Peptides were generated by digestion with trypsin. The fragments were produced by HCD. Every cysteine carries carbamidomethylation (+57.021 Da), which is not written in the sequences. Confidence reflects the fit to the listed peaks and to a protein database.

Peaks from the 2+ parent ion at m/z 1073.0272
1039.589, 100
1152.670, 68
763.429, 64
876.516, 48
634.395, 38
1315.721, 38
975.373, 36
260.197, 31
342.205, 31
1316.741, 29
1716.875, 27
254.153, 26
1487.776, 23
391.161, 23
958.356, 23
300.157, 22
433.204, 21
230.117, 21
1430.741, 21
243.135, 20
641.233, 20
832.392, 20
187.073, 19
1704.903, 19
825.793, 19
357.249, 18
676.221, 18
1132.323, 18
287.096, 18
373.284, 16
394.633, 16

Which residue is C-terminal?
Lysine, symbol K.

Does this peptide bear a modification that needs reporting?
None to report.

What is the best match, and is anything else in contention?
* EGLEDDGNYLYIENFILK (0.99)

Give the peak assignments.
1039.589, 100 y8+
1152.670, 68 y9+
763.429, 64 y6+
876.516, 48 y7+
634.395, 38 y5+
1315.721, 38 y10+
975.373, 36 b9-H2O+
260.197, 31 y2+
342.205, 31 unassigned
1316.741, 29 unassigned
1716.875, 27 y14+
254.153, 26 unassigned
1487.776, 23 unassigned
391.161, 23 int(ENF)
958.356, 23 unassigned
300.157, 22 b3+
433.204, 21 unassigned
230.117, 21 unassigned
1430.741, 21 unassigned
243.135, 20 int(LE)
641.233, 20 b6-H2O+
832.392, 20 unassigned
187.073, 19 b2+
1704.903, 19 unassigned
825.793, 19 unassigned
357.249, 18 unassigned
676.221, 18 unassigned
1132.323, 18 unassigned
287.096, 18 unassigned
373.284, 16 y3+
394.633, 16 unassigned

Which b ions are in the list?
b2 and b3.